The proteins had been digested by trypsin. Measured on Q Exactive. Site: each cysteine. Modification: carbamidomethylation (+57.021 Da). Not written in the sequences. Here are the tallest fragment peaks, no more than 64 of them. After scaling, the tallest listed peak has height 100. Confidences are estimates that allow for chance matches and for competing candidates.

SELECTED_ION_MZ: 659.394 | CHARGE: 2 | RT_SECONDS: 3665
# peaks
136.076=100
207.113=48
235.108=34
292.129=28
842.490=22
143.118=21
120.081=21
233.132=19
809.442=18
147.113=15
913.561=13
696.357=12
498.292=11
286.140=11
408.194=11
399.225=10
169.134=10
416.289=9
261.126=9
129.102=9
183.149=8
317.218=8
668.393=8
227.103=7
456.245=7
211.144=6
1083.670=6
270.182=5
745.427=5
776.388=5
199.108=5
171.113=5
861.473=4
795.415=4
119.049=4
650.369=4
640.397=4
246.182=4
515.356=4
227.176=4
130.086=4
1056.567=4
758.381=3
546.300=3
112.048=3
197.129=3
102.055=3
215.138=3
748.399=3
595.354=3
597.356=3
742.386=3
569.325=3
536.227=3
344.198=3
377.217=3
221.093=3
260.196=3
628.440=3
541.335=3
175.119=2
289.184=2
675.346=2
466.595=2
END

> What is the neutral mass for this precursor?
Result 1316.773 Da; calc: (m/z − 1.00728) × 2.

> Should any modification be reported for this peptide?
Modifications to report: none.

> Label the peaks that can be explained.
147.113 (y1), 246.182 (y2), 317.218 (y3), 416.289 (y4), 515.356 (y5), 628.440 (y6), 1083.670 (y11), 235.108 (b2), 292.129 (b3), 129.102 (y1-H2O), 130.086 (y1-NH3), 207.113 (a2), 143.118 (GI-CO internal), 171.113 (GI internal), 227.176 (II internal), 270.182 (VVA internal), 286.140 (IGD internal), 399.225 (IGDI internal), 136.076 (imm(Y))

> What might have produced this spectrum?
YAGIGDIIVVAVK, almost certain

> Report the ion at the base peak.
The ion observed at m/z 136.076 is imm(Y). It represents the immonium ion of tyrosine.

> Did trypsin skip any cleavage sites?
Zero missed sites.